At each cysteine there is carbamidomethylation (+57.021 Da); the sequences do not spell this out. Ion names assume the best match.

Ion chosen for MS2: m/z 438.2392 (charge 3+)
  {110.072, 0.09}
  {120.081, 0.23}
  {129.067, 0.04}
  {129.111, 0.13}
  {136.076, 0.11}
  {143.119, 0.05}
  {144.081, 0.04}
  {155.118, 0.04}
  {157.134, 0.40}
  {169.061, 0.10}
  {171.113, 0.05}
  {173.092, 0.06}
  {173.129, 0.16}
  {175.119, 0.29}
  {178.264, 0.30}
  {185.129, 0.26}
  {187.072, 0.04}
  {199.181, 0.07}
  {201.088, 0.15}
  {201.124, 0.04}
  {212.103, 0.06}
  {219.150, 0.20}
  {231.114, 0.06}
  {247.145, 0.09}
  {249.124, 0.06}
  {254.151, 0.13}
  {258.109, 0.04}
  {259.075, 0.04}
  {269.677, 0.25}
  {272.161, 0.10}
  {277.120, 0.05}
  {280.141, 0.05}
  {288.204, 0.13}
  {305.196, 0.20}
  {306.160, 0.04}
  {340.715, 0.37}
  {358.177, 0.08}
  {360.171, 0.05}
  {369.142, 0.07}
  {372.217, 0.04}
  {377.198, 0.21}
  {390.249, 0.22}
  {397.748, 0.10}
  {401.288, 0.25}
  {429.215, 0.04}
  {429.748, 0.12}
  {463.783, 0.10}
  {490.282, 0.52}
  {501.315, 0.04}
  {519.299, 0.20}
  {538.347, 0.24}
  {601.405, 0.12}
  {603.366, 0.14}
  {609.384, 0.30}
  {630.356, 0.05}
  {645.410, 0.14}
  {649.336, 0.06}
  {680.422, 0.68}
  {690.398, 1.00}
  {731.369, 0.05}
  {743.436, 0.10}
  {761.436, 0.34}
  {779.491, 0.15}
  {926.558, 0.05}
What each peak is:
110.072,imm H
120.081,imm F
129.067,int. GA
143.119,int. VA-CO
169.061,b2-H2O
171.113,int. VA
173.092,int. AE-CO
175.119,y1
187.072,b2
201.088,int. AE
219.150,int. FV-CO
247.145,int. FV
249.124,int. EF-CO
258.109,b3
269.677,y4 2+
277.120,int. EF
280.141,int. AAH
288.204,y2
305.196,y5 2+
340.715,y6 2+
369.142,b4-H2O
390.249,y7 2+
401.288,y3
463.783,y8 2+
519.299,y9-H2O 2+
538.347,y4
609.384,y5
680.422,y6
779.491,y7
926.558,y8
Top hit: EGAEFVAAHIIR - 99%
Modifications: none
Formula: C59H93N17O17
Error: +1.7 ppm
Bond coverage: 10 of 11
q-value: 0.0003
Protein match: Hypothetical conserved protein (RHE_CH03643, Q2K438)
Measured neutral mass: 1311.696 Da
Stretches of unproven order: E1-G2
Probably mixed in: LASIIAMR, charge 2, m/z 437.76; its peaks: b2 185.129, b3 272.161, y2 306.160, y3 377.198, y4 490.282, y5 603.366, y6 690.398, y7 761.436

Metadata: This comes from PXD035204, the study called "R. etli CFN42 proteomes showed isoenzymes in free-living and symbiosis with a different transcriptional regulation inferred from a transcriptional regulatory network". The sample was prepared from Rhizobium etli CFN 42. Recorded for this sample: strain: CFN42; material: free-living cells; setting: free-living culture; time: 6 h growth; medium: minimal medium with ammonium chloride and succinate. Enzymatic digestion was performed using trypsin. Acquired on LTQ with HCD.